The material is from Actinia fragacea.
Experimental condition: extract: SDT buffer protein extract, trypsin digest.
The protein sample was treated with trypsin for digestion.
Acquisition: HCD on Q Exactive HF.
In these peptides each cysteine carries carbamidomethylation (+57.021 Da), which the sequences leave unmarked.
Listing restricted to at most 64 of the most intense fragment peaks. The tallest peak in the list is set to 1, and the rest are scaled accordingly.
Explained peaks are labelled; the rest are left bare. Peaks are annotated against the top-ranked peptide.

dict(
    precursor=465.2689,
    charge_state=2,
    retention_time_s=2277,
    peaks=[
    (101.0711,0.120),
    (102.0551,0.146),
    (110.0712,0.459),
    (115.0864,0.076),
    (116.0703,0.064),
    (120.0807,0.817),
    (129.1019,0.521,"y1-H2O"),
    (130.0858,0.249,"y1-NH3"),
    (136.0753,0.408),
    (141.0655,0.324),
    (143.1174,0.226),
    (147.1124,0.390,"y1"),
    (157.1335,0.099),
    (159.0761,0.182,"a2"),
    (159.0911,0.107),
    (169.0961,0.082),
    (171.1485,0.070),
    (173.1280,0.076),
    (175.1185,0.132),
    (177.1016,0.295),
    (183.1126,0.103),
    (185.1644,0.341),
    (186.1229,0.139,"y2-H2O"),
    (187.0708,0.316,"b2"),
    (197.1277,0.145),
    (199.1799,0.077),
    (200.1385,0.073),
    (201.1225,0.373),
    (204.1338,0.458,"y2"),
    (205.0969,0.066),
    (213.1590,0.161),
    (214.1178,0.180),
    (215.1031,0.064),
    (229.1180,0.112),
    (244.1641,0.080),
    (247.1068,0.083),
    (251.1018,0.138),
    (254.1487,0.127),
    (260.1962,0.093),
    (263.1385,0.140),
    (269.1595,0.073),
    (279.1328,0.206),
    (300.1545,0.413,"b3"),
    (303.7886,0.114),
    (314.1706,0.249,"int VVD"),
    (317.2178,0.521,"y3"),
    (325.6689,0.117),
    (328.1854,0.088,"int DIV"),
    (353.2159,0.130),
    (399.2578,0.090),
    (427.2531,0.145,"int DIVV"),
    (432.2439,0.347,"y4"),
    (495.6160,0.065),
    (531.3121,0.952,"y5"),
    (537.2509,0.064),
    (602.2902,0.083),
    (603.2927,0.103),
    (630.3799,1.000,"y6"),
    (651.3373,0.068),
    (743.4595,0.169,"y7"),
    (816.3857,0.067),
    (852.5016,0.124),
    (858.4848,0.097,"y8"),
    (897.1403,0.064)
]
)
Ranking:
* ADIVVDIGK (confident)
PTMs: none | Elemental formula: C41H72N10O14 | Precursor mass error: +0.3 ppm | Intensity explained: 46% | Protein: Xanthine dehydrogenase/oxidase-like isoform X1 (LOC116306789, A0A6P8IZV5) | Position in protein: 1022-1030